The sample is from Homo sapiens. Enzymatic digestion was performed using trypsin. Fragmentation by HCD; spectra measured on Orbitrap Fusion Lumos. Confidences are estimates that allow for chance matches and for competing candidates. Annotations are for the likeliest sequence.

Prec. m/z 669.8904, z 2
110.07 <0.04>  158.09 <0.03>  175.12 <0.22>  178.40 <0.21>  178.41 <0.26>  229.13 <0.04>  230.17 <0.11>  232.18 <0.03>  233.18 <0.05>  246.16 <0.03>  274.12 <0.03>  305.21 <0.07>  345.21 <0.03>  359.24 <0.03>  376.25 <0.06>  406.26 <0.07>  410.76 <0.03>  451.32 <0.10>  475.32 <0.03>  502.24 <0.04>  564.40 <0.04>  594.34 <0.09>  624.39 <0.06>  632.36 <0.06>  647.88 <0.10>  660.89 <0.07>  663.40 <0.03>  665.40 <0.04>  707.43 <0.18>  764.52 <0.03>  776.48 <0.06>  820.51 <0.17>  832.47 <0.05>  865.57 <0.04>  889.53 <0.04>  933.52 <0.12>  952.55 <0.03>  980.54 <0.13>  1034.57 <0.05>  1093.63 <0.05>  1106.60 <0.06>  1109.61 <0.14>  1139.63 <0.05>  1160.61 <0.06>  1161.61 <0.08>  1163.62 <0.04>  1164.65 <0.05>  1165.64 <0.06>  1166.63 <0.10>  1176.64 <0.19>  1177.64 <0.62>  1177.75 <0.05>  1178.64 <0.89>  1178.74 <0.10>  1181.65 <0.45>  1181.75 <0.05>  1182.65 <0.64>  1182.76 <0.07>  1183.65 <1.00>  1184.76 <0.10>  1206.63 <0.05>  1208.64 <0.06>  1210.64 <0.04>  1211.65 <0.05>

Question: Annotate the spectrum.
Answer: 175.12 -> y1 +R, 246.16 -> y2 +A, 359.24 -> y3 +L, 632.36 -> y5 +LC(cam), 832.47 -> y7 +SI, 933.52 -> y8 +T, 406.26 -> b1 +(tmtpro)-T, 594.34 -> b3 +TS, 707.43 -> b4 +I, 820.51 -> b5 +L, 980.54 -> b6 +C(cam), 1093.63 -> b7 +L, 158.09 -> y1-17, 229.13 -> y2-17, 502.24 -> y4-17, 952.55 -> a6, 660.89 -> prec-18(2+), 305.21 -> tag ion

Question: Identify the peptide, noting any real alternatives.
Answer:
#1 (tmtpro)-TTSILC(cam)LAR [almost certain]

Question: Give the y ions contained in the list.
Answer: y1, y2, y3, y5, y7 and y8.

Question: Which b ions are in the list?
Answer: b1, b3, b4, b5, b6 and b7.

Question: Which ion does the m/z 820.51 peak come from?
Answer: For m/z 820.51, the assignment is b5: the first 5 residues (TTSIL), charge 1+.